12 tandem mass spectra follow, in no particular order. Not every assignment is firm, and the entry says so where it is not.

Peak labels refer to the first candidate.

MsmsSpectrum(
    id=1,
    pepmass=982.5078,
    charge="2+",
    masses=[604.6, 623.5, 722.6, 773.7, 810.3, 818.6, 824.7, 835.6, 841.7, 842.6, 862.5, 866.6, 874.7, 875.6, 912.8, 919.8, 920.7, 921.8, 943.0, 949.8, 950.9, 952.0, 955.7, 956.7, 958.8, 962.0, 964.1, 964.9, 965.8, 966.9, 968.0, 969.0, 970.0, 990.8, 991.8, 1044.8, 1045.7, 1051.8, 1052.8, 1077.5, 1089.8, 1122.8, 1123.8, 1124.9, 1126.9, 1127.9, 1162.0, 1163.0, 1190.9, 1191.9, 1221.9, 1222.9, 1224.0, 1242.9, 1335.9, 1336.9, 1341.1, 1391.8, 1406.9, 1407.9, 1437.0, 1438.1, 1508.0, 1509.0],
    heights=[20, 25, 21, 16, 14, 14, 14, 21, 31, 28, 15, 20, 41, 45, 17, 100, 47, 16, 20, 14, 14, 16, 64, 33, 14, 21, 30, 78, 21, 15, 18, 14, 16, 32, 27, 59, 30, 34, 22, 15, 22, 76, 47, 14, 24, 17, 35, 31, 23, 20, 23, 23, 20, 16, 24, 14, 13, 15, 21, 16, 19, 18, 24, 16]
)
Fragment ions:
y5	623.5
y6	722.6
y15^2 or y7-NH3	818.6
b8-NH3	824.7
y7	835.6
b8	841.7
b9	912.8
y8	964.9
y8 13C	965.8
y9	1051.8
y9 13C	1052.8
y10	1122.8
y10 13C	1123.8
y11	1221.9
y12	1335.9
y12 13C	1336.9
b13	1341.1
y13	1437.0
y13 13C	1438.1
y14	1508.0
y14 13C	1509.0
Sequence: TIIQATNVASEIVDTMEK isolated at M+1
Posterior probability: 0.99
Mods: none
Chemical formula: C83H143N21O31S
Calculated mass: 1961.9980 Da
Intensity explained: 34%
Cleavages seen: 10 of 17
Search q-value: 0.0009
Organism: Selaginella moellendorffii

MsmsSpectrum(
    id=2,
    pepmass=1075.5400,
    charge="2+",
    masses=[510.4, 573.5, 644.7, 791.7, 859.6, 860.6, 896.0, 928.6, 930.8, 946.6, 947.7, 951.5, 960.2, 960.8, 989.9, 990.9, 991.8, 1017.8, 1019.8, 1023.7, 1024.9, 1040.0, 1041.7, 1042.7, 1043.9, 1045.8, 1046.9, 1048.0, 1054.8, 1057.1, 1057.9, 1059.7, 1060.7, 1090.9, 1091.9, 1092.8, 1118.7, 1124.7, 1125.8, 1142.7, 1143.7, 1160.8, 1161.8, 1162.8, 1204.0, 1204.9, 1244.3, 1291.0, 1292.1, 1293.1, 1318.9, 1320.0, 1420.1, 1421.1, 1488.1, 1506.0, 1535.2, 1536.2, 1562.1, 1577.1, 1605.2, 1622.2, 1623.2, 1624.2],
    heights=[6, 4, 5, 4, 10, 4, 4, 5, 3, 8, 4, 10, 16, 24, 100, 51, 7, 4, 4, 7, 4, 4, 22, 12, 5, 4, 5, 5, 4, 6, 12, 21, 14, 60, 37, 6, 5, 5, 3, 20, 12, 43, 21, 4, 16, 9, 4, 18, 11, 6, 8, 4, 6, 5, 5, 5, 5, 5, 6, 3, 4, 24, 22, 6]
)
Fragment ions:
b5-H2O	510.4
y5	573.5
y6	644.7
y7	791.7
b8	859.6
b8 13C	860.6
b9-H2O	928.6
b9	946.6
b9 13C	947.7
y18-H2O^2	951.5
y18^2	960.2
y9	989.9
y9 13C	990.9
y19^2	1017.8
b10-H2O	1041.7
b10-H2O 13C	1042.7
b10	1059.7
b10 13C	1060.7
y10	1090.9
y10 13C	1091.9
b11-H2O	1142.7
b11-H2O 13C	1143.7
b11	1160.8
b11 13C	1161.8
y11	1204.0
y11 13C	1204.9
y12	1291.0
y12 13C	1292.1
y13	1420.1
y13 13C	1421.1
b14	1506.0
b15	1577.1
y15	1622.2
y15 13C	1623.2
Sequence: DDPTVSDESLTPTFASVVLR isolated at M+1
Posterior probability: 0.99
Mods: none
Chemical formula: C93H149N23O35
Calculated mass: 2148.0586 Da
Intensity explained: 78%
Cleavages seen: 11 of 19
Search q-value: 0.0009

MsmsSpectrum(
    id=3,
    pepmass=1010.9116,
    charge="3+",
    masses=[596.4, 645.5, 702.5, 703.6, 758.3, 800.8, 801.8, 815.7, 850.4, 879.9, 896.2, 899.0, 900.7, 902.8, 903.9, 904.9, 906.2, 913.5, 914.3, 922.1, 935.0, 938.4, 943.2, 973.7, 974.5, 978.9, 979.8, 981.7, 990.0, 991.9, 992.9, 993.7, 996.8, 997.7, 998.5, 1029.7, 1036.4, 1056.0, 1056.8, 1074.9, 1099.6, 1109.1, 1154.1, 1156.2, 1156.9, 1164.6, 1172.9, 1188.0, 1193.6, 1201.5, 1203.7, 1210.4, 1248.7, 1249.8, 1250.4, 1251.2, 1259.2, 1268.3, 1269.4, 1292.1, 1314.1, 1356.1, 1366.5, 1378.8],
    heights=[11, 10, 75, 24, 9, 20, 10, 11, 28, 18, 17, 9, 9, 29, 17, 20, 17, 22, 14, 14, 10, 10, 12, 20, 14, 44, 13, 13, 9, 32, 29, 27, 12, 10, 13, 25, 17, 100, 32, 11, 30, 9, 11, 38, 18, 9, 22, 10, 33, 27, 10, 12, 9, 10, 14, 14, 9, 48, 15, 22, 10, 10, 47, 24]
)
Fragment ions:
y6	645.5
y7	702.5
y7 13C	703.6
b16^2	800.8
y8	815.7
b17^2	850.4
y9	902.8
y9 13C	903.9
b19^2	922.1
y10	973.7
b20^2	978.9
b22-H2O^2	1056.0
y11	1074.9
b25^2	1193.6
b12	1203.7
b26^2	1249.8
b27^2	1314.1
Sequence: SVIPVPSPTPEVVAILVSGLTASLGLQEAGK isolated at M+1
Posterior probability: 0.90
Mods: none
Chemical formula: C137H233N33O43
Calculated mass: 3028.7060 Da
Intensity explained: 36%
Cleavages seen: 12 of 30
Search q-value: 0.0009

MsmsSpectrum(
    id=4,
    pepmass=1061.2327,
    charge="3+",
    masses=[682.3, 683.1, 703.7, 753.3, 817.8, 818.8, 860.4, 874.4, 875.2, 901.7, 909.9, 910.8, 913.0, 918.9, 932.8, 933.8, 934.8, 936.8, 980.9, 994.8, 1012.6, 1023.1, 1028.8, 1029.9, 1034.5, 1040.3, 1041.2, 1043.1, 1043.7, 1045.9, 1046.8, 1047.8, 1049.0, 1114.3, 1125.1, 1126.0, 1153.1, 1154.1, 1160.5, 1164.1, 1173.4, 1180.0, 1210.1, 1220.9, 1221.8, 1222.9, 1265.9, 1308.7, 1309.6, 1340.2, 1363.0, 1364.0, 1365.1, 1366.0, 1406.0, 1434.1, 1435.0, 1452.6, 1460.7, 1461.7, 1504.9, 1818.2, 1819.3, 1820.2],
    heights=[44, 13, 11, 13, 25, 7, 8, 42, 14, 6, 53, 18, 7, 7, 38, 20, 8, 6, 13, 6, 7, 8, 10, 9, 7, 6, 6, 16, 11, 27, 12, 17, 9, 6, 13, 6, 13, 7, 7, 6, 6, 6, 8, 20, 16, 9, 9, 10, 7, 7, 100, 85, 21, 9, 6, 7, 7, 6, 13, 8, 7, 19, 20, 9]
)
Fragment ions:
y12^2	682.3
b18^2	874.4
b19^2	909.9
y8	932.8
y8 13C	933.8
b9	936.8
y19^2	980.9
y9-NH3	1028.8
y9-NH3 13C	1029.9
y9	1045.9
y9 13C	1046.8
b10-H2O	1047.8
b10-H2O 13C	1049.0
y22-H2O^2	1114.3
b23^2	1125.1
y23^2	1180.0
y11	1265.9
y12	1363.0
y12 13C	1364.0
y13	1434.1
y13 13C	1435.0
Sequence: VAGFFAETIQ(+0.98)GVGGAVELAPGYLPAAYEIIR isolated at M+1
Posterior probability: 0.55
Also possible: VAGFFAETIQGVGGAVELAPGYLPAAYEIIR isolated at M+2 0.35
Deamidation and a 13C precursor both add about 1 Da.
Organism: Selaginella moellendorffii

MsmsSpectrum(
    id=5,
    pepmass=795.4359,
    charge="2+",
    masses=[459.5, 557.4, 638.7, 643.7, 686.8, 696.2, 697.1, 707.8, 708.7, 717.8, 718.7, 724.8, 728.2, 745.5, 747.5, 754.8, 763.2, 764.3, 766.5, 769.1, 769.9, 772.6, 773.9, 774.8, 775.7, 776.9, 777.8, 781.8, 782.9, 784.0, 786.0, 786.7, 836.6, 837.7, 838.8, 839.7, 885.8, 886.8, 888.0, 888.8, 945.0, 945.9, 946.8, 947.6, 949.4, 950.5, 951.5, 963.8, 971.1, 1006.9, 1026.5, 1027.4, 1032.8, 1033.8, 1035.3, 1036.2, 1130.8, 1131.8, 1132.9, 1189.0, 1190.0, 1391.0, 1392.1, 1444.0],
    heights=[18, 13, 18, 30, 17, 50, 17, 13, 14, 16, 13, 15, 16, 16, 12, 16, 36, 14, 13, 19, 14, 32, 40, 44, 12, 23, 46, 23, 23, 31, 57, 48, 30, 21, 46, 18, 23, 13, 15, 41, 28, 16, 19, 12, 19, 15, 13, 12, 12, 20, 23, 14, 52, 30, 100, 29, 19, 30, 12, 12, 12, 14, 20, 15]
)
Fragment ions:
y4	459.5
b6	557.4
y12^2	638.7
y6	643.7
y13^2	696.2
y7	772.6
parent-H2O^2	786.0
y8	885.8
y8 13C	886.8
b9	946.8
b9 13C	947.6
y9	1032.8
y9 13C	1033.8
b11	1130.8
y10	1131.8
y10 13C	1132.9
y11	1189.0
y13	1391.0
Sequence: VVDSGVM(+15.99)LEAIQLAK isolated at M+1
Posterior probability: 0.99
Mods: oxidation on M7
Chemical formula: C69H121N17O23S
Calculated mass: 1587.8542 Da
Intensity explained: 30%
Cleavages seen: 9 of 14
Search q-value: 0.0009

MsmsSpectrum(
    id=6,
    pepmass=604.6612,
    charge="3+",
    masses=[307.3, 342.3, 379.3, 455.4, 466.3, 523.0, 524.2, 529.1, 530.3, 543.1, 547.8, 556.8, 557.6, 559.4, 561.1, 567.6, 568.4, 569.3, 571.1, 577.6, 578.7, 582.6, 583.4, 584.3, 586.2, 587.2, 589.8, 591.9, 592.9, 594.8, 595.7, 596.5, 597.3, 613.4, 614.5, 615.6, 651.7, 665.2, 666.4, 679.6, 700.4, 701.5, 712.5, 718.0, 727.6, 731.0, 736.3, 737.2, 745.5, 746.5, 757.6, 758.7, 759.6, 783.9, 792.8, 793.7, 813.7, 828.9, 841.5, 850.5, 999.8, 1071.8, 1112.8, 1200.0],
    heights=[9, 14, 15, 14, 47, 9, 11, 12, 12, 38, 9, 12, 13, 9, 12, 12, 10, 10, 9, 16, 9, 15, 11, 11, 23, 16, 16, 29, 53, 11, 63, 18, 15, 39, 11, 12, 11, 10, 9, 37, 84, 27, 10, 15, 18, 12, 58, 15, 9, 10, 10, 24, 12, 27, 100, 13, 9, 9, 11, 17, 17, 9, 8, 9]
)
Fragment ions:
y5^2	307.3
b3	342.3
y3	379.3
b4	455.4
y4	466.3
b9^2	556.8
y5	613.4
y5 13C	614.5
y10^2	615.6
y11^2	679.6
y6	700.4
y6 13C	701.5
y12^2	736.3
y13^2	792.8
b9	1112.8
Sequence: LDILKPW(+31.99)TLSFSFGR
Posterior probability: 0.85
Mods: dioxidation on W7
Chemical formula: C86H130N20O23
Calculated mass: 1810.9618 Da
Precursor mass error: +0.0 ppm
Intensity explained: 39%
Cleavages seen: 8 of 14
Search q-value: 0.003

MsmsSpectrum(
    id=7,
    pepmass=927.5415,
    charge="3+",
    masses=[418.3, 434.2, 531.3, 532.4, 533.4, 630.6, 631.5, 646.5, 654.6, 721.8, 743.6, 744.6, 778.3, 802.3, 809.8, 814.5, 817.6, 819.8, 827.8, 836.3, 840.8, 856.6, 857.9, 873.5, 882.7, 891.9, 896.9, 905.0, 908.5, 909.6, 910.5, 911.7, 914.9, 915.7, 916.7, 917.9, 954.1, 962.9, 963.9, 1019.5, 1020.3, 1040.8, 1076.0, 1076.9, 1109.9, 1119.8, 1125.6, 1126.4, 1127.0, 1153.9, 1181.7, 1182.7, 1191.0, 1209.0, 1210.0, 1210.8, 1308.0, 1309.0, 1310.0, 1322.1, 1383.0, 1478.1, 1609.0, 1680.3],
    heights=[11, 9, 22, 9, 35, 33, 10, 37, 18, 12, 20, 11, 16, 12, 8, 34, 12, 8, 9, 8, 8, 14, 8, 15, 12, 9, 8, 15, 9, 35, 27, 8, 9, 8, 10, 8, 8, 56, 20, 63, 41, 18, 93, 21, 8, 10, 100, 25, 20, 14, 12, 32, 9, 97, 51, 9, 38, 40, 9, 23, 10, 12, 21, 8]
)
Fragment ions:
y3	418.3
y4	531.3
y4 13C	532.4
y5	630.6
y5 13C	631.5
b7	654.6
b14^2	721.8
y6	743.6
y6 13C	744.6
b15^2	778.3
b8	817.6
b16^2	827.8
y7	856.6
b17^2	891.9
b9	916.7
b19^2	962.9
b20^2	1019.5
b21^2	1076.0
y10-NH3	1109.9
b22^2	1125.6
y10	1127.0
b23^2	1181.7
Sequence: VTGPEIGYVTTPIILVQAALLVLENR isolated at M+1
Posterior probability: 0.65
Also possible: VTGPEIGYVTTPIILVQ(+0.98)AALLVLENR 0.25
Deamidation and a 13C precursor both add about 1 Da.

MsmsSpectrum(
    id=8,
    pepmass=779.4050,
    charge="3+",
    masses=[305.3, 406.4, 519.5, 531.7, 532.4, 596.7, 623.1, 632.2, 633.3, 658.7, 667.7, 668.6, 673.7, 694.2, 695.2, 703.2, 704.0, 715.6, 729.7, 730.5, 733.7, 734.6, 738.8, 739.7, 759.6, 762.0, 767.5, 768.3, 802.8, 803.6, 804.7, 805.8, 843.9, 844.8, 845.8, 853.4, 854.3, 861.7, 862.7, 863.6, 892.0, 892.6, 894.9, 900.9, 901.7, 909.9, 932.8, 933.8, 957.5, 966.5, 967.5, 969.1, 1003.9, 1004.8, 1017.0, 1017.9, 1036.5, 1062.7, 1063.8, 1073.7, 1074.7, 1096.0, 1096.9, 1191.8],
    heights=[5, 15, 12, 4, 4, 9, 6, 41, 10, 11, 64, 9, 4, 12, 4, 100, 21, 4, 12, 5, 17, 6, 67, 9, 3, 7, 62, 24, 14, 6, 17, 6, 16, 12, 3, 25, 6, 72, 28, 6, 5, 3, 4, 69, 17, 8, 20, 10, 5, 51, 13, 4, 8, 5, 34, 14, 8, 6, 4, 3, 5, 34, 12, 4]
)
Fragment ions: -
Sequence: no confident match

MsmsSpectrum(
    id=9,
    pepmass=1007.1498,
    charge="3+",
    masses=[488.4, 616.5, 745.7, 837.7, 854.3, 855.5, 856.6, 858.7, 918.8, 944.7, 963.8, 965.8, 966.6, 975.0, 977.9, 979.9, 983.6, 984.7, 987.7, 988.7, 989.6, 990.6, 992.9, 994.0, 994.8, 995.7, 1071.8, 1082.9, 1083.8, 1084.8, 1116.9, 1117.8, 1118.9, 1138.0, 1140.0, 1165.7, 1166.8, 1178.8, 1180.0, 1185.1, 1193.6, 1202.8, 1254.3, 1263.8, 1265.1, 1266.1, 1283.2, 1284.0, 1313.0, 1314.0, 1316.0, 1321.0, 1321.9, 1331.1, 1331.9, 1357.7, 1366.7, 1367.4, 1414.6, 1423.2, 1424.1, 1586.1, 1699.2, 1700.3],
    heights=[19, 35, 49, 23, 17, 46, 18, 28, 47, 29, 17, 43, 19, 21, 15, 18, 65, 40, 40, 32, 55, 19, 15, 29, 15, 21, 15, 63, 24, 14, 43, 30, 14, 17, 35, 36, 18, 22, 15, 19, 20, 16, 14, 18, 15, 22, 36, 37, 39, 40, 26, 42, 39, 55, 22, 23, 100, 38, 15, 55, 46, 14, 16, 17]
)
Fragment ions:
y4	488.4
y5	616.5
y6	745.7
b8-H2O	837.7
y15^2	854.3
b8	855.5
b8 13C	856.6
y7	858.7
y16^2	918.8
y17^2	975.0
b10	983.6
b10 13C	984.7
y8	987.7
y20^2	1082.9
y9	1116.9
y9 13C	1117.8
b22^2	1138.0
y10	1263.8
b13	1313.0
b13 13C	1314.0
y11	1321.0
y11 13C	1321.9
b16	1586.1
b17	1699.2
b17 13C	1700.3
Sequence: YASFDSALGASIESGELGFEELEQEALR isolated at M+1
Posterior probability: 0.99
Mods: none
Chemical formula: C132H200N32O49
Calculated mass: 3017.4142 Da
Intensity explained: 43%
Cleavages seen: 14 of 27
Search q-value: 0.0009
Organism: Selaginella moellendorffii

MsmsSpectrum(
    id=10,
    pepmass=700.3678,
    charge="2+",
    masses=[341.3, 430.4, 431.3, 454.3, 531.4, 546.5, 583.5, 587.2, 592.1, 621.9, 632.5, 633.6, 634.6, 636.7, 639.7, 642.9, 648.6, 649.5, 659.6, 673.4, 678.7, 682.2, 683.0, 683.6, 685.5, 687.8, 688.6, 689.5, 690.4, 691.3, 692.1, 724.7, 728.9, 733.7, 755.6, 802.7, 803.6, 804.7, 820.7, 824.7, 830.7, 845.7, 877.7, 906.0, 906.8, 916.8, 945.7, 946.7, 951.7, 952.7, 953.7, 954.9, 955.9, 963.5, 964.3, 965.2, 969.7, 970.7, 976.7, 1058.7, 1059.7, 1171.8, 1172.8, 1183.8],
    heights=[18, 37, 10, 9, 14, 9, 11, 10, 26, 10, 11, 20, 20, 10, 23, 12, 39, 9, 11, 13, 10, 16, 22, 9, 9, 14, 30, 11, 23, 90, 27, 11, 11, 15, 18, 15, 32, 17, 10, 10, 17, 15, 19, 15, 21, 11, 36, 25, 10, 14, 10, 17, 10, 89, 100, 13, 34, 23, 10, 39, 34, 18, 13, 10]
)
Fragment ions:
b3	341.3
y4	430.4
y4 13C	431.3
y5	531.4
y7	659.6
parent-H2O^2	691.3
y9	830.7
y10	945.7
y10 13C	946.7
b10-H2O	951.7
b10	969.7
b10 13C	970.7
y11	1058.7
y12	1171.8
y12 13C	1172.8
Sequence: NLLLDGNGATPEGK isolated at M+1
Posterior probability: 0.99
Mods: none
Chemical formula: C59H99N17O22
Calculated mass: 1397.7151 Da
Intensity explained: 30%
Cleavages seen: 7 of 13
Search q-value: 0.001

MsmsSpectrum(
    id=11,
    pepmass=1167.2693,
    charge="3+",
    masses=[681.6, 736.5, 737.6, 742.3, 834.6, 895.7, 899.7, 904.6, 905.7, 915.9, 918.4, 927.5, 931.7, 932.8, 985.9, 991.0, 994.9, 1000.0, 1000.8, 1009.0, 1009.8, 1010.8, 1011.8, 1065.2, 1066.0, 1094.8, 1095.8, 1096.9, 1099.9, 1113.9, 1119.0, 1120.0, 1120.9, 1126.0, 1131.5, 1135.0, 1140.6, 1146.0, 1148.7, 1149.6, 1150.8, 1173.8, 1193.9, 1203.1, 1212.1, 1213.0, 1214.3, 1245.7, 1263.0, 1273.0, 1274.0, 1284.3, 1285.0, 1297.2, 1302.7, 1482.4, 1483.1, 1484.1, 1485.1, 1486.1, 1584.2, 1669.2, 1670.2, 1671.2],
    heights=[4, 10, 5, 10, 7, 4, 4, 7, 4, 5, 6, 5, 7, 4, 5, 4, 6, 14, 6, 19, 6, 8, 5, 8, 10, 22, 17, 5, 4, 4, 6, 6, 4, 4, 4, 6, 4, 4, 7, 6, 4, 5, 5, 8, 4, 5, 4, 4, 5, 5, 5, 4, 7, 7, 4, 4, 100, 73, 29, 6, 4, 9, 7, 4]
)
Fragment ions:
y6	681.6
y13^2	742.3
y8	895.7
b8	931.7
b8 13C	932.8
b17^2	1009.0
y9	1010.8
y9 13C	1011.8
b9	1094.8
b9 13C	1095.8
y21^2	1203.1
y11	1273.0
y11 13C	1274.0
y22^2	1285.0
y13	1483.1
y13 13C	1484.1
y15	1669.2
y15 13C	1670.2
Sequence: FLKDDLQAYPTQ(+0.98)YFVSVPLVYDTLYSGVQK isolated at M+1
Posterior probability: 0.65
Also possible: FLKDDLQAYPTQYFVSVPLVYDTLYSGVQK isolated at M+2 0.10; FLKDDLQ(+0.98)AYPTQYFVSVPLVYDTLYSGVQK isolated at M+1 0.10
Deamidation and a 13C precursor both add about 1 Da.

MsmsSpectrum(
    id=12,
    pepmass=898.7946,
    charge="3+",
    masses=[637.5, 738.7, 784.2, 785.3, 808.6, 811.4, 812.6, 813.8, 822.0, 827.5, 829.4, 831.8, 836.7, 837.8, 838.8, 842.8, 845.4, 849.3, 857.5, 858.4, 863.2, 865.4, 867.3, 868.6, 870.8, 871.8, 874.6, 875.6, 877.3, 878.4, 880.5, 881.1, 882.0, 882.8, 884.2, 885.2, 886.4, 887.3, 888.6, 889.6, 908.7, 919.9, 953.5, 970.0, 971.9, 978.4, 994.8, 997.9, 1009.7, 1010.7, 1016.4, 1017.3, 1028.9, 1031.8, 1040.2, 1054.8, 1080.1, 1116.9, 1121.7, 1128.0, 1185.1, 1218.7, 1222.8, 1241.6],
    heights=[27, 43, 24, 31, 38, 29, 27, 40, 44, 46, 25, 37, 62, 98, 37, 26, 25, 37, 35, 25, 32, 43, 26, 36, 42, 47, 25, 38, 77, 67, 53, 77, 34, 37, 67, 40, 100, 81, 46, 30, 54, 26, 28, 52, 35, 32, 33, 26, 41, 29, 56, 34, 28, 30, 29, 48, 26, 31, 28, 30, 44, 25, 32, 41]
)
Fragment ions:
y5	637.5
y6	738.7
y15^2	811.4
b7-H2O	812.6
y7	837.8
y7 13C	838.8
y8	908.7
y9	1009.7
y9 13C	1010.7
y19^2	1054.8
Sequence: VIILM(+15.99)DEDKGPDLNN(+0.98)TAVTAMFIR isolated at M+1
Posterior probability: 0.30
Also possible: VIILM(+15.99)DEDKGPDLN(+0.98)NTAVTAMFIR isolated at M+1 0.05

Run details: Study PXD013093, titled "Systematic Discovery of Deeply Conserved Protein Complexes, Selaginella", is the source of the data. Sample from Selaginella moellendorffii. Proteins were proteolysed with trypsin. MS/MS acquired on Orbitrap Fusion Lumos. Fragments were measured at unit resolution, so match them within 0.5 m/z.